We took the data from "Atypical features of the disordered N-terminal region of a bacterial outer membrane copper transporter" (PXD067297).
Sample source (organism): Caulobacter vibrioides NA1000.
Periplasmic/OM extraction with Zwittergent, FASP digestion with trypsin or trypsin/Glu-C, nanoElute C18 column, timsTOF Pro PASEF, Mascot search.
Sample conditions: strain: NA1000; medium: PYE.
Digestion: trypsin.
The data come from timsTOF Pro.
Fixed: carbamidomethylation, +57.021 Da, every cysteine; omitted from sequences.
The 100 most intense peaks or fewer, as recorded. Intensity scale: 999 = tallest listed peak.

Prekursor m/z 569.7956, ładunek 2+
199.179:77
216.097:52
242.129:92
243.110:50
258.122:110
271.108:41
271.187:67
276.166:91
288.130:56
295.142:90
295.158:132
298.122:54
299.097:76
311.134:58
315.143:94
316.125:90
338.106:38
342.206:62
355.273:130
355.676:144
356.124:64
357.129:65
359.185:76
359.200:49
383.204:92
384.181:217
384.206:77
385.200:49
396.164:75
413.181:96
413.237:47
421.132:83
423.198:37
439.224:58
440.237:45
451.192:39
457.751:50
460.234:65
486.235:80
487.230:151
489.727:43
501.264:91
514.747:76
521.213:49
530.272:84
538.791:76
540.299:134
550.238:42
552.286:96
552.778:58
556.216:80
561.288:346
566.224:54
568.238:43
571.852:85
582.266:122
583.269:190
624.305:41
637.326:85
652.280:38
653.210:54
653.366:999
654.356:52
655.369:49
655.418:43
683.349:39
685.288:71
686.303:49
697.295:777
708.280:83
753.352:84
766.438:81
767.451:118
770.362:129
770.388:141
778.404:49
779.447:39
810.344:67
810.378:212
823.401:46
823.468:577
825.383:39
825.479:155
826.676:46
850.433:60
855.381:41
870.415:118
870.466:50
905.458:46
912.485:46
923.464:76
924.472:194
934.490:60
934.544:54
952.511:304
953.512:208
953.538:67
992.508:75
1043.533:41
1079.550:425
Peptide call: WEGLLTYTR 0.99
Mods: none
Elemental formula: C53H79N13O15
Monoisotopic mass: 1137.5819 Da
Error: -4.6 ppm
Bond coverage: 6 of 8
Neutral mass: 1137.577 Da
Peaks accounted for: 276.166 y(2); 288.130 a(2); 298.122 b(2)-H2O; 316.125 b(2); 413.237 internal EGLL; 439.224 y(3); 486.235 b(4); 561.288 parent-NH3 2+; 653.366 y(5); 766.438 y(6); 823.468 y(7); 934.490 y(8)-H2O; 952.511 y(8); 953.512 y(8) isotope